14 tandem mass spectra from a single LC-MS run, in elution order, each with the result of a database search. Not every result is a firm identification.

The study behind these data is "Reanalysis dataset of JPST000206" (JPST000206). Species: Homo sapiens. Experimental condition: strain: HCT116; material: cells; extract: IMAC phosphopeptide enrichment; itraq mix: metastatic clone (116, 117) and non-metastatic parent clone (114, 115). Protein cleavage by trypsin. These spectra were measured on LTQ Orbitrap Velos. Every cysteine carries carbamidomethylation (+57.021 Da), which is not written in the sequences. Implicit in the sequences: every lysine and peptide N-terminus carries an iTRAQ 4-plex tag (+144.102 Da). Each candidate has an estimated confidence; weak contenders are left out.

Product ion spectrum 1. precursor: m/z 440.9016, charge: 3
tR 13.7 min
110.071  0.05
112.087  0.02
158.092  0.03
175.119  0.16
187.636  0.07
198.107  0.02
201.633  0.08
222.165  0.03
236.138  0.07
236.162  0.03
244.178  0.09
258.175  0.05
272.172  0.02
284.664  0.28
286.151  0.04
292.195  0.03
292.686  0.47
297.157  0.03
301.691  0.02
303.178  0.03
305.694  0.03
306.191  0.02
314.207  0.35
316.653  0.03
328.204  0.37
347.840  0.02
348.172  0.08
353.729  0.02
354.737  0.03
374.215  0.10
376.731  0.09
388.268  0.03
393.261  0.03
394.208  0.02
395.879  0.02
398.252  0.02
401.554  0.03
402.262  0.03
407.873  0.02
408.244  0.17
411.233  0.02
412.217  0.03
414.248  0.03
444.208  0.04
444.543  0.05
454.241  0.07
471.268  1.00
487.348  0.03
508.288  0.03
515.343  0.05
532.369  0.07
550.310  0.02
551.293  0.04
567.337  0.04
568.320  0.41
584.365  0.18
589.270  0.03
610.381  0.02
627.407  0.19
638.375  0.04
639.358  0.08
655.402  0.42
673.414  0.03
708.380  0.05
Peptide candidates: {"RTLS[+79.9663]APPAQR": "firm"}
Mods: phosphorylation on S4
Neutral mass: 1319.683 Da
Order not shown by the fragments: R1-T2
Peak annotations: [(175.119, "y1"), (303.178, "y2"), (374.215, "y3"), (471.268, "y4"), (236.138, "y4++"), (568.320, "y5"), (284.664, "y5++"), (639.358, "y6"), (402.262, "b2"), (201.633, "b2++"), (515.343, "b3"), (258.175, "b3++"), (158.092, "y1-NH3"), (286.151, "y2-NH3"), (454.241, "y4-NH3"), (551.293, "y5-NH3"), (708.380, "y7-H3PO4"), (411.233, "y8-H3PO4++"), (584.365, "b4-H3PO4"), (292.686, "b4-H3PO4++"), (655.402, "b5-H3PO4"), (328.204, "b5-H3PO4++"), (376.731, "b6-H3PO4++"), (487.348, "a3"), (408.244, "prec-H3PO4+++"), (297.157, "int(PAQ)"), (394.208, "int(PPAQ)"), (112.087, "imm. R-NH3")]

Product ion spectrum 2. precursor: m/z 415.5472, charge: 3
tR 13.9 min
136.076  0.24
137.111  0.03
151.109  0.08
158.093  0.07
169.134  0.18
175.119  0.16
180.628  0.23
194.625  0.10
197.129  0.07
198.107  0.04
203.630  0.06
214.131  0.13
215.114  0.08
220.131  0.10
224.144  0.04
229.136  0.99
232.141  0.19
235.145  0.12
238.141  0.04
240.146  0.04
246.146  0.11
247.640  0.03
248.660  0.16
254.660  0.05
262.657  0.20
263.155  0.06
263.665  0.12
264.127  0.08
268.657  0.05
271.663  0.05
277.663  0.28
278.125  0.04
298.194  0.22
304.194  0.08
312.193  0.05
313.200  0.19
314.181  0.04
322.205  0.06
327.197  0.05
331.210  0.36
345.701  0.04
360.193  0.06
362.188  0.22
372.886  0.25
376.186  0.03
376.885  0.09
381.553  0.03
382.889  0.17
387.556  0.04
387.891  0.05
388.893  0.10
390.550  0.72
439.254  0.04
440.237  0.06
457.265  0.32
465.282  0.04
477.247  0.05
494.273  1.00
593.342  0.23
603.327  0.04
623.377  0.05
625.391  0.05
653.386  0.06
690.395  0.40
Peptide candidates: {"RSS[+79.9663]PVYVGR": "good"}
Mods: phosphorylation on S3
Neutral mass: 1243.620 Da
Order not shown by the fragments: none
Peak annotations: [(175.119, "y1"), (232.141, "y2"), (331.210, "y3"), (494.273, "y4"), (247.640, "y4++"), (593.342, "y5"), (690.395, "y6"), (345.701, "y6++"), (151.109, "b1++"), (194.625, "b2++"), (278.125, "b3++"), (376.186, "b5++"), (158.093, "y1-NH3"), (214.131, "y2-H2O"), (215.114, "y2-NH3"), (313.200, "y3-H2O"), (314.181, "y3-NH3"), (477.247, "y4-NH3"), (457.265, "b3-H3PO4"), (229.136, "b3-H3PO4++"), (277.663, "b4-H3PO4++"), (653.386, "b5-H3PO4"), (327.197, "b5-H3PO4++"), (382.889, "prec-H3PO4+++"), (169.134, "int(PV-CO)"), (197.129, "int(PV)"), (360.193, "int(PVY)"), (136.076, "imm. Y")]

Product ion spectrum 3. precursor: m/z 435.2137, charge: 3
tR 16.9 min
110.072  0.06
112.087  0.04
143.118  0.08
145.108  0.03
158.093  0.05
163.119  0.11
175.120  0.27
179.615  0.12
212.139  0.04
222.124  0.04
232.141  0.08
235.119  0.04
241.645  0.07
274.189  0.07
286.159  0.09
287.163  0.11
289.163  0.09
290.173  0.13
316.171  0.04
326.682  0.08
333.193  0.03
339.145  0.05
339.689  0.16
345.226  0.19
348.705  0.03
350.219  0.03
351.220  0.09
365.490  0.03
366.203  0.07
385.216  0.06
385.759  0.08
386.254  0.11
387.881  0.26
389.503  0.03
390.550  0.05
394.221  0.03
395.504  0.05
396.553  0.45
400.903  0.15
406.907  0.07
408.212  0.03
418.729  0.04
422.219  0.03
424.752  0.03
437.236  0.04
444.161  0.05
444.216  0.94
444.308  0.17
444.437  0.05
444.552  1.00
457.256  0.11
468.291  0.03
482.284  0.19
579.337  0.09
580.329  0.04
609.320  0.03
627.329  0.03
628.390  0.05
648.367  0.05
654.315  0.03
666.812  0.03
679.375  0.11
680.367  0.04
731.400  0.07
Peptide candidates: {"GSPATS[+79.9663]PHLGR": "good", "GSPAT[+79.9663]SPHLGR": "speculative"}
The fragments leave the site open.
Mods: phosphorylation on S6
Neutral mass: 1302.619 Da
Order not shown by the fragments: G1-S2, P3-A4, T5-S6
Peak annotations under the best match: [(175.120, "y1"), (232.141, "y2"), (345.226, "y3"), (482.284, "y4"), (241.645, "y4++"), (579.337, "y5"), (290.173, "y5++"), (289.163, "b2"), (457.256, "b4"), (158.093, "y1-NH3"), (627.329, "b6-H3PO4"), (110.072, "imm. H"), (112.087, "imm. R-NH3"), (145.108, "intact tag")]

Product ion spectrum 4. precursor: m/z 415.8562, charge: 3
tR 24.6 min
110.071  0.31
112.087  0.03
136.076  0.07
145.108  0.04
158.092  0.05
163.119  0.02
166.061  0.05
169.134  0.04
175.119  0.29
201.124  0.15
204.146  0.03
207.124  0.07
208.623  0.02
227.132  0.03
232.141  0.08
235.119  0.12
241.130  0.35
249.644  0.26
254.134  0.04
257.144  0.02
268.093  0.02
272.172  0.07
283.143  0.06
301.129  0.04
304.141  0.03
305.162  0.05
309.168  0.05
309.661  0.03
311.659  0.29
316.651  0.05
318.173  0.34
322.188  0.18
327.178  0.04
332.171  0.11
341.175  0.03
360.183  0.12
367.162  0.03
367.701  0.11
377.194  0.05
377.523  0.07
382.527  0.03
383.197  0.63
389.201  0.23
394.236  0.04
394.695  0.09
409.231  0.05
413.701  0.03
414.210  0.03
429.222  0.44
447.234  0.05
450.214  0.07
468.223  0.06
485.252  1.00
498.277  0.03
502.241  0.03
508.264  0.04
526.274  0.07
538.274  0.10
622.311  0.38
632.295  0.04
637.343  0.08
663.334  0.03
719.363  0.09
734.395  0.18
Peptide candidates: {"SQS[+79.9663]PHYFR": "firm"}
Mods: phosphorylation on S3
Neutral mass: 1244.547 Da
Order not shown by the fragments: Q2-S3
Peak annotations: [(175.119, "y1"), (322.188, "y2"), (485.252, "y3"), (622.311, "y4"), (311.659, "y4++"), (719.363, "y5"), (360.183, "y5++"), (232.141, "b1"), (158.092, "y1-NH3"), (305.162, "y2-NH3"), (468.223, "y3-NH3"), (394.695, "y6-H3PO4++"), (429.222, "b3-H3PO4"), (526.274, "b4-H3PO4"), (663.334, "b5-H3PO4"), (332.171, "b5-H3PO4++"), (413.701, "b6-H3PO4++"), (204.146, "a1"), (383.197, "prec-H3PO4+++"), (207.124, "int(PH-CO)"), (235.119, "int(PH)"), (301.129, "int(HY)"), (110.071, "imm. H"), (112.087, "imm. R-NH3"), (136.076, "imm. Y"), (145.108, "intact tag")]

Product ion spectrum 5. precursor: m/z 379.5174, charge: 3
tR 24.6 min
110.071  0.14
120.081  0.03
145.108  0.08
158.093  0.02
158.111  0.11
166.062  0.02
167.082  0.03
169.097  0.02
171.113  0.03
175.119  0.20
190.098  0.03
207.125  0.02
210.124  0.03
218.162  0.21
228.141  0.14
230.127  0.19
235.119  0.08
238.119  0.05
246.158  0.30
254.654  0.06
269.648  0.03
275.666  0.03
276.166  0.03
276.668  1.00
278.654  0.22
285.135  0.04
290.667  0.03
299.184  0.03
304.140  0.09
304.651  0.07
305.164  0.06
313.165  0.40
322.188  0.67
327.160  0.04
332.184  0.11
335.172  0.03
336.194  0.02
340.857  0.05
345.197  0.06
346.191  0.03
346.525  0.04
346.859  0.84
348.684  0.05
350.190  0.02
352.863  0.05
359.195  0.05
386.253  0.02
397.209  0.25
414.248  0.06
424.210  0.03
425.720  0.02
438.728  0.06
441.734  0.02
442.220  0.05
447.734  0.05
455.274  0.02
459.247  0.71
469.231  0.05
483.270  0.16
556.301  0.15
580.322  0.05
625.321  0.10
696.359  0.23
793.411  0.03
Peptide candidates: {"TPAS[+79.9663]PHFR": "firm"}
Mods: phosphorylation on S4
Neutral mass: 1135.530 Da
Order not shown by the fragments: P2-A3
Peak annotations: [(175.119, "y1"), (322.188, "y2"), (459.247, "y3"), (230.127, "y3++"), (556.301, "y4"), (278.654, "y4++"), (246.158, "b1"), (414.248, "b3"), (158.093, "y1-NH3"), (305.164, "y2-NH3"), (442.220, "y3-NH3"), (625.321, "y5-H3PO4"), (313.165, "y5-H3PO4++"), (696.359, "y6-H3PO4"), (348.684, "y6-H3PO4++"), (793.411, "y7-H3PO4"), (397.209, "y7-H3PO4++"), (483.270, "b4-H3PO4"), (580.322, "b5-H3PO4"), (359.195, "b6-H3PO4++"), (218.162, "a1"), (386.253, "a3"), (346.859, "prec-H3PO4+++"), (169.097, "int(PA)"), (207.125, "int(PH-CO)"), (235.119, "int(PH)"), (285.135, "int(HF)"), (110.071, "imm. H"), (120.081, "imm. F"), (145.108, "intact tag")]

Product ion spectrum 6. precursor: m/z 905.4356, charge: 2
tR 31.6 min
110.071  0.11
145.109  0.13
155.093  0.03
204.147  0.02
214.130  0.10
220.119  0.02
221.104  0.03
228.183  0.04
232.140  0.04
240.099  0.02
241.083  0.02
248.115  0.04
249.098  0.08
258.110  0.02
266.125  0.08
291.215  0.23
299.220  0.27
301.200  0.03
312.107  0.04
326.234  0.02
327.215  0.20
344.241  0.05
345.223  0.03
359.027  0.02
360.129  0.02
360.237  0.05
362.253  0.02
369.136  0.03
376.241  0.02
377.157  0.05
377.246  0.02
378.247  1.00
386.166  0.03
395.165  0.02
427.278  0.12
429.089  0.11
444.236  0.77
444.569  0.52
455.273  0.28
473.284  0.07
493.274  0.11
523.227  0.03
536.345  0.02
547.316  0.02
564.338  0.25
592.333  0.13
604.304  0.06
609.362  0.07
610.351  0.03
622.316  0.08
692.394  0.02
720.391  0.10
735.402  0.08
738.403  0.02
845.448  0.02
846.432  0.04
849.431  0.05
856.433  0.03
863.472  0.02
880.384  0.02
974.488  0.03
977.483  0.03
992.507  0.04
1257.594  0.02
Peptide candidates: {"S[+79.9663]LQHQEQLEDSK": "firm"}
Mods: phosphorylation on S1
Neutral mass: 1808.857 Da
Order not shown by the fragments: L2-Q5
Peak annotations: [(291.215, "y1"), (378.247, "y2"), (493.274, "y3"), (622.316, "y4"), (735.402, "y5"), (863.472, "y6"), (992.507, "y7"), (312.107, "b1"), (360.237, "y2-H2O"), (604.304, "y4-H2O"), (845.448, "y6-H2O"), (846.432, "y6-NH3"), (974.488, "y7-H2O"), (327.215, "b2-H3PO4"), (455.273, "b3-H3PO4"), (592.333, "b4-H3PO4"), (720.391, "b5-H3PO4"), (849.431, "b6-H3PO4"), (977.483, "b7-H3PO4"), (856.433, "prec-H3PO4++"), (240.099, "int(QE-H2O)"), (258.110, "int(QE)"), (266.125, "int(QH)"), (377.157, "int(HQE-H2O)"), (386.166, "int(QEQ)"), (395.165, "int(HQE)"), (523.227, "int(QHQE)"), (110.071, "imm. H"), (145.109, "intact tag")]

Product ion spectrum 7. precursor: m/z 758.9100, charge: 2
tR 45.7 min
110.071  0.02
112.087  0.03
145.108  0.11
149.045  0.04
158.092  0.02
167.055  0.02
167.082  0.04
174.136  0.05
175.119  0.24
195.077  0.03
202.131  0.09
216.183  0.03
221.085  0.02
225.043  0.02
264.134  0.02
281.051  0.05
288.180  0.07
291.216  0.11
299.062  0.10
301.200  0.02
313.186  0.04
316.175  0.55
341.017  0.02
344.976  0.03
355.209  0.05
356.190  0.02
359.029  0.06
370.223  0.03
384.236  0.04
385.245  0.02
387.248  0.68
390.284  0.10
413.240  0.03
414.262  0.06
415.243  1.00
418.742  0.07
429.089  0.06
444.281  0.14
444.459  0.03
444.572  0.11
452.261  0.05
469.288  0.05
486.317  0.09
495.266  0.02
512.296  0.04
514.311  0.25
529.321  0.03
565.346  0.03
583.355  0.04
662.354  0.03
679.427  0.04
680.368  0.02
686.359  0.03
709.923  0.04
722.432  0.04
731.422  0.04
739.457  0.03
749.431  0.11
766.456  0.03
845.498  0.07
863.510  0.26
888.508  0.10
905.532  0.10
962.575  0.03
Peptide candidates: {"GNVVPS[+79.9663]PLPTRR": "firm"}
Mods: phosphorylation on S6
Neutral mass: 1515.805 Da
Order not shown by the fragments: P5-S6, P7-L8, P9-R11
Peak annotations: [(175.119, "y1"), (529.321, "y4"), (739.457, "y6"), (202.131, "b1"), (316.175, "b2"), (415.243, "b3"), (514.311, "b4"), (158.092, "y1-NH3"), (414.262, "y3-H2O"), (512.296, "y4-NH3"), (722.432, "y6-NH3"), (905.532, "y8-H3PO4"), (174.136, "a1"), (288.180, "a2"), (387.248, "a3"), (486.317, "a4"), (709.923, "prec-H3PO4++"), (313.186, "int(NVV)"), (355.209, "int(PTR)"), (565.346, "int(PLPTR)"), (112.087, "imm. R-NH3"), (145.108, "intact tag")]

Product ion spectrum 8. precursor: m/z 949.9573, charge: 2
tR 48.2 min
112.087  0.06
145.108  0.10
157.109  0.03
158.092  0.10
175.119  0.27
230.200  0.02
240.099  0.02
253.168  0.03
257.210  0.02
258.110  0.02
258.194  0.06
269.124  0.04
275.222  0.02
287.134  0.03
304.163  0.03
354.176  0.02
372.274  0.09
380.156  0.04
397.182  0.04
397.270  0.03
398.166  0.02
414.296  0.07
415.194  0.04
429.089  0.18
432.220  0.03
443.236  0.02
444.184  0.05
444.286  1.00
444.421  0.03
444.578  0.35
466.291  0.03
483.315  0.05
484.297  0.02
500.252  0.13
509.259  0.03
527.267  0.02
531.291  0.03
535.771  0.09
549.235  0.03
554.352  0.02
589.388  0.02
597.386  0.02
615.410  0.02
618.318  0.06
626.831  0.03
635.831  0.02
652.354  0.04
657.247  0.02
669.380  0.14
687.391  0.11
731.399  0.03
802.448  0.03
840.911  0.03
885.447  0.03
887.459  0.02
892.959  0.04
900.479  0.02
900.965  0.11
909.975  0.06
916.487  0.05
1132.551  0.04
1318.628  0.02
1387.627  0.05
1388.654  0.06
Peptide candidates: {"LRS[+79.9663]ADSENALSVQER": "firm"}
Mods: phosphorylation on S3
Neutral mass: 1897.900 Da
Order not shown by the fragments: A4-D5, S6-E7
Peak annotations: [(175.119, "y1"), (304.163, "y2"), (432.220, "y3"), (531.291, "y4"), (618.318, "y5"), (731.399, "y6"), (802.448, "y7"), (916.487, "y8"), (1132.551, "y10"), (1318.628, "y12"), (258.194, "b1"), (414.296, "b2"), (549.235, "b8++"), (157.109, "y1-H2O"), (158.092, "y1-NH3"), (287.134, "y2-NH3"), (415.194, "y3-NH3"), (1387.627, "y13-H3PO4"), (397.270, "b2-NH3"), (483.315, "b3-H3PO4"), (554.352, "b4-H3PO4"), (669.380, "b5-H3PO4"), (885.447, "b7-H3PO4"), (443.236, "b7-H3PO4++"), (500.252, "b8-H3PO4++"), (535.771, "b9-H3PO4++"), (635.831, "b11-H3PO4++"), (230.200, "a1"), (900.965, "prec-H3PO4++"), (112.087, "imm. R-NH3"), (145.108, "intact tag"), (1388.654, "y13-H3PO4 iso1")]

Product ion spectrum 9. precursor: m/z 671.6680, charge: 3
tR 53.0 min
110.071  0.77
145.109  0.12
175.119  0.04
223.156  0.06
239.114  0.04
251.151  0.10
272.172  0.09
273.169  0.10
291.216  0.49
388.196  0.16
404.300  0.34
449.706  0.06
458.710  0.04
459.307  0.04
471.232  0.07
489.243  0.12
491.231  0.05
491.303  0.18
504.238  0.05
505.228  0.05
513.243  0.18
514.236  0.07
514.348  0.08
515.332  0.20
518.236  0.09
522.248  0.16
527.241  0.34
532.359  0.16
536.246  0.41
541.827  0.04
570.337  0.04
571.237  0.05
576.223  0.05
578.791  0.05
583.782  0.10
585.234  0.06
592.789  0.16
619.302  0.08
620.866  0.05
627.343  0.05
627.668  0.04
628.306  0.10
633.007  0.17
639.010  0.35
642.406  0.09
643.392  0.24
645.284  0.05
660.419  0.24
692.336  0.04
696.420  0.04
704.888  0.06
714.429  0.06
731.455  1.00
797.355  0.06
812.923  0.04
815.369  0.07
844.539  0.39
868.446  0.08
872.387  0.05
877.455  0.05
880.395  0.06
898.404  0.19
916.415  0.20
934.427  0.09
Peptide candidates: {"QDTS[+79.9663]SSTTHLAQQLK": "tentative", "QDTSS[+79.9663]STTHLAQQLK": "speculative", "QDTSSS[+79.9663]TTHLAQQLK": "speculative", "QDT[+79.9663]SSSTTHLAQQLK": "speculative"}
The fragments leave the site open.
Neutral mass: 2011.982 Da
Peak annotations under the best match: [(291.216, "y1"), (404.300, "y2"), (532.359, "y3"), (660.419, "y4"), (731.455, "y5"), (844.539, "y6"), (491.303, "y7++"), (541.827, "y8++"), (273.169, "b1"), (388.196, "b2"), (489.243, "b3"), (585.234, "b9++"), (514.348, "y3-H2O"), (515.332, "y3-NH3"), (642.406, "y4-H2O"), (643.392, "y4-NH3"), (714.429, "y5-NH3"), (471.232, "b3-H2O"), (934.427, "b8-H3PO4"), (536.246, "b9-H3PO4++"), (592.789, "b10-H3PO4++"), (628.306, "b11-H3PO4++"), (692.336, "b12-H3PO4++"), (639.010, "prec-H3PO4+++"), (223.156, "int(HL-CO)"), (239.114, "int(TH)"), (251.151, "int(HL)"), (110.071, "imm. H"), (145.109, "intact tag")]

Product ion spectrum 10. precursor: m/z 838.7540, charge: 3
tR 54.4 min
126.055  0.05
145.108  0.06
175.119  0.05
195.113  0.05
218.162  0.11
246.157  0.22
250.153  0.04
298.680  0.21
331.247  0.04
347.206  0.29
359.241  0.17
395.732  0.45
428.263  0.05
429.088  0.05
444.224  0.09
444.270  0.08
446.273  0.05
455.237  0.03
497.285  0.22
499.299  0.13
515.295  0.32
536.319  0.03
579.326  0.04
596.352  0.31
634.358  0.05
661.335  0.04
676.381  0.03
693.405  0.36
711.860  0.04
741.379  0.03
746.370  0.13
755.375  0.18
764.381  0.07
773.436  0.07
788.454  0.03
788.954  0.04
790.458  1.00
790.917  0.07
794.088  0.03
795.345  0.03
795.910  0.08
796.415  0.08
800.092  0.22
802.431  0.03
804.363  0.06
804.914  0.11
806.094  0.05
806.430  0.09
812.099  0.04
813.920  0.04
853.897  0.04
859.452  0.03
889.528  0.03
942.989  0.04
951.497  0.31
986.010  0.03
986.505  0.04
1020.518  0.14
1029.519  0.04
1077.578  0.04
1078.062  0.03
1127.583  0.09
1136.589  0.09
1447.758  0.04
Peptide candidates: {"TLSS[+79.9663]PSNRPSGETSVPPPPAVGR": "firm"}
Mods: phosphorylation on S4
Neutral mass: 2513.240 Da
Order not shown by the fragments: P5-S6, P9-S14, P19-G22
Peak annotations: [(175.119, "y1"), (499.299, "y5"), (250.153, "y5++"), (596.352, "y6"), (298.680, "y6++"), (693.405, "y7"), (347.206, "y7++"), (790.458, "y8"), (395.732, "y8++"), (889.528, "y9"), (1447.758, "y15"), (802.431, "y16++"), (859.452, "y17++"), (951.497, "y19++"), (246.157, "b1"), (359.241, "b2"), (446.273, "b3"), (579.326, "y6-NH3"), (676.381, "y7-NH3"), (773.436, "y8-NH3"), (942.989, "y19-NH3++"), (986.010, "y20-H3PO4++"), (1029.519, "y21-H3PO4++"), (428.263, "b3-H2O"), (515.295, "b4-H3PO4"), (764.381, "b14-H3PO4++"), (804.363, "b14-H2O++"), (813.920, "b15-H3PO4++"), (853.897, "b15-H2O++"), (218.162, "a1"), (331.247, "a2"), (806.094, "prec-H3PO4+++"), (195.113, "int(PP)"), (455.237, "int(PSNR)"), (145.108, "intact tag"), (806.430, "prec-H3PO4+++ iso1"), (986.505, "y20-H3PO4++ iso1")]

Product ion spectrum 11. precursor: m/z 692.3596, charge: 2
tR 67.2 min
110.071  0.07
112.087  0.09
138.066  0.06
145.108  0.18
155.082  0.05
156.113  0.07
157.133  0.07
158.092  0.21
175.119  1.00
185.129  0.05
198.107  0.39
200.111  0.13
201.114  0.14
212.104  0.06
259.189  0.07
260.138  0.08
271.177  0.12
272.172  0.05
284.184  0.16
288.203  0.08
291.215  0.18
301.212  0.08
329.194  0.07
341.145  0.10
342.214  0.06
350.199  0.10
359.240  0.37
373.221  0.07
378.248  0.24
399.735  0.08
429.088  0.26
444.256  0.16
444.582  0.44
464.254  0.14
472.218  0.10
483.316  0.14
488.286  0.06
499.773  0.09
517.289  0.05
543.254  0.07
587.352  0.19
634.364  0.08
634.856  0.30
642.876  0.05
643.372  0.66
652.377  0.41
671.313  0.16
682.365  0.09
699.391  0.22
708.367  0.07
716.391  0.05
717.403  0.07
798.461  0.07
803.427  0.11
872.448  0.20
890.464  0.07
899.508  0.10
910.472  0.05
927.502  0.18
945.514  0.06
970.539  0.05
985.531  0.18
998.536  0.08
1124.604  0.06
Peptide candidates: {"RLS[+79.9663]SEVEALR": "good", "RLSS[+79.9663]EVEALR": "speculative"}
The fragments leave the site open.
Mods: phosphorylation on S3
Neutral mass: 1382.705 Da
Order not shown by the fragments: L2-S3
Peak annotations under the best match: [(175.119, "y1"), (288.203, "y2"), (359.240, "y3"), (488.286, "y4"), (587.352, "y5"), (716.391, "y6"), (803.427, "y7"), (301.212, "b1"), (158.092, "y1-NH3"), (271.177, "y2-NH3"), (342.214, "y3-NH3"), (872.448, "y8-H3PO4"), (985.531, "y9-H3PO4"), (483.316, "b3-H3PO4"), (699.391, "b5-H3PO4"), (350.199, "b5-H3PO4++"), (798.461, "b6-H3PO4"), (399.735, "b6-H3PO4++"), (927.502, "b7-H3PO4"), (464.254, "b7-H3PO4++"), (998.536, "b8-H3PO4"), (499.773, "b8-H3PO4++"), (643.372, "prec-H3PO4++"), (157.133, "int(AL-CO)"), (185.129, "int(AL)"), (112.087, "imm. R-NH3"), (145.108, "intact tag")]

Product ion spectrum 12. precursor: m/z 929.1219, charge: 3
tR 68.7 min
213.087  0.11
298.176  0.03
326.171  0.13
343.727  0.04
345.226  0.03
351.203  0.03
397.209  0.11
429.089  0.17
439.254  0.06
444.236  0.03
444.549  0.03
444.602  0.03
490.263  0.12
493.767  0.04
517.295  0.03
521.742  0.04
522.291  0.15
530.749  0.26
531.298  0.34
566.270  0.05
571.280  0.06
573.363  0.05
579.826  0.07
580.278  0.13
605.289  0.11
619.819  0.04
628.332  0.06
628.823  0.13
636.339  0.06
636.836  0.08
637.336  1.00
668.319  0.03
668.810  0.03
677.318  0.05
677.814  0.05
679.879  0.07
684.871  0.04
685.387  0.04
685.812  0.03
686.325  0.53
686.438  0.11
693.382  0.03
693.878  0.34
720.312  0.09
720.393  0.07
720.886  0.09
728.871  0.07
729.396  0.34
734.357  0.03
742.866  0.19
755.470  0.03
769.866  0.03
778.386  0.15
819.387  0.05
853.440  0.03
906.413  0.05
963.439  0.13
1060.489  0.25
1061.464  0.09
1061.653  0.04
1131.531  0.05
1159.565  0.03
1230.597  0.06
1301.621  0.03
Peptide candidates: {"SKS[+79.9663]ISSSNPDLAVAPGSVDDEVSR": "tentative", "S[+79.9663]KSISSSNPDLAVAPGSVDDEVSR": "tentative"}
The fragments leave the site open.
Neutral mass: 2784.344 Da
Peak annotations under the best match: [(490.263, "y4"), (605.289, "y5"), (720.312, "y6"), (819.387, "y7"), (906.413, "y8"), (963.439, "y9"), (1060.489, "y10"), (530.749, "y10++"), (1131.531, "y11"), (566.270, "y11++"), (1230.597, "y12"), (1301.621, "y13"), (1159.565, "b8"), (580.278, "b8++"), (686.325, "b10++"), (742.866, "b11++"), (778.386, "b12++"), (521.742, "y10-H2O++"), (573.363, "b3-H3PO4"), (686.438, "b4-H3PO4"), (343.727, "b4-H3PO4++"), (853.440, "b5-H2O"), (531.298, "b8-H3PO4++"), (571.280, "b8-H2O++"), (579.826, "b9-H3PO4++"), (637.336, "b10-H3PO4++"), (677.318, "b10-H2O++"), (677.814, "b10-NH3++"), (693.878, "b11-H3PO4++"), (734.357, "b11-NH3++"), (729.396, "b12-H3PO4++"), (769.866, "b12-NH3++"), (213.087, "int(PD)"), (326.171, "int(PDL)"), (397.209, "int(PDLA)")]

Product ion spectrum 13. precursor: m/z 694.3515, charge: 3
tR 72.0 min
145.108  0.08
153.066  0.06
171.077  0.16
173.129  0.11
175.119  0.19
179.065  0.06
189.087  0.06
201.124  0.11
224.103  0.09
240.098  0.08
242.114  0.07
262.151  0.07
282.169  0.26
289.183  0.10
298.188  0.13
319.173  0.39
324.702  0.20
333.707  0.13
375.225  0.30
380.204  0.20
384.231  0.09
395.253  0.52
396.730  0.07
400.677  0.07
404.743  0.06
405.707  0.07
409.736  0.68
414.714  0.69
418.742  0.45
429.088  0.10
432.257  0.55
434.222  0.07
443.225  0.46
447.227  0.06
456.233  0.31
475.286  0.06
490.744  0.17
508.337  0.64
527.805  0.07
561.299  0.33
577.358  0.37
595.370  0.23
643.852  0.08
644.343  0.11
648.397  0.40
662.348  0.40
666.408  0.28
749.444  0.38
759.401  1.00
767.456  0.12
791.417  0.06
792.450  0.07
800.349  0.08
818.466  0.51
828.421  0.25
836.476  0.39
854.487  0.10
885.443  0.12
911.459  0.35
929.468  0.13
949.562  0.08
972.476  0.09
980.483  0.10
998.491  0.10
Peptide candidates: {"HIISATSLSTS[+79.9663]PTELGSR": "good"}
Mods: phosphorylation on S11
Neutral mass: 2080.033 Da
Order not shown by the fragments: L8-S9, T10-S11
Peak annotations: [(175.119, "y1"), (262.151, "y2"), (319.173, "y3"), (432.257, "y4"), (561.299, "y5"), (662.348, "y6"), (759.401, "y7"), (380.204, "y7++"), (282.169, "b1"), (395.253, "b2"), (508.337, "b3"), (595.370, "b4"), (298.188, "b4++"), (666.408, "b5"), (333.707, "b5++"), (767.456, "b6"), (384.231, "b6++"), (854.487, "b7"), (527.805, "b9++"), (644.343, "y6-H2O"), (828.421, "y8-H3PO4"), (414.714, "y8-H3PO4++"), (929.468, "y9-H3PO4"), (577.358, "b4-H2O"), (289.183, "b4-H2O++"), (648.397, "b5-H2O"), (324.702, "b5-H2O++"), (749.444, "b6-H2O"), (375.225, "b6-H2O++"), (836.476, "b7-H2O"), (418.742, "b7-H2O++"), (949.562, "b8-H2O"), (475.286, "b8-H2O++"), (171.077, "int(TS-H2O)"), (173.129, "int(IS-CO)"), (189.087, "int(TS)"), (201.124, "int(IS)"), (145.108, "intact tag")]

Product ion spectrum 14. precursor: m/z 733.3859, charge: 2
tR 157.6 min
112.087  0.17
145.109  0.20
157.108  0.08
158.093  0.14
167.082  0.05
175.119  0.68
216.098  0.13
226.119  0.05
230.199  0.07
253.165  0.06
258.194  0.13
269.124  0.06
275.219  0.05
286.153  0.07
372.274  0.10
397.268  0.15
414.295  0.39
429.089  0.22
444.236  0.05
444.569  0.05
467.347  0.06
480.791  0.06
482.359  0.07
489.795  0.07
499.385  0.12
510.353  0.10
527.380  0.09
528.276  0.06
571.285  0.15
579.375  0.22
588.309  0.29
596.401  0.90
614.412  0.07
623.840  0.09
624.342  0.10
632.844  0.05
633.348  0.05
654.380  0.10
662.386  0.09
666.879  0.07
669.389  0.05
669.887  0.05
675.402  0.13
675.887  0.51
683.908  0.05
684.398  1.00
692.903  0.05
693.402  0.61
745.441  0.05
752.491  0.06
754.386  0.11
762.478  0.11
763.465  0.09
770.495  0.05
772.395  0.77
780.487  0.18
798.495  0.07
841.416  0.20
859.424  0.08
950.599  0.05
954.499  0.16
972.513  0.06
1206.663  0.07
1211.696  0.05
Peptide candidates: {"LRLS[+79.9663]PSPTSQR": "good", "LRLSPS[+79.9663]PTSQR": "speculative"}
The fragments leave the site open.
Mods: phosphorylation on S4
Neutral mass: 1464.757 Da
Order not shown by the fragments: P5-S6, P7-Q10
Peak annotations under the best match: [(175.119, "y1"), (588.309, "y5"), (772.395, "y7"), (258.194, "b1"), (414.295, "b2"), (527.380, "b3"), (157.108, "y1-H2O"), (158.093, "y1-NH3"), (286.153, "y2-NH3"), (571.285, "y5-NH3"), (754.386, "y7-H2O"), (841.416, "y8-H3PO4"), (954.499, "y9-H3PO4"), (397.268, "b2-NH3"), (510.353, "b3-NH3"), (596.401, "b4-H3PO4"), (780.487, "b6-H3PO4"), (489.795, "b8-H3PO4++"), (230.199, "a1"), (499.385, "a3"), (684.398, "prec-H3PO4++"), (216.098, "int(SQ)"), (112.087, "imm. R-NH3"), (145.109, "intact tag")]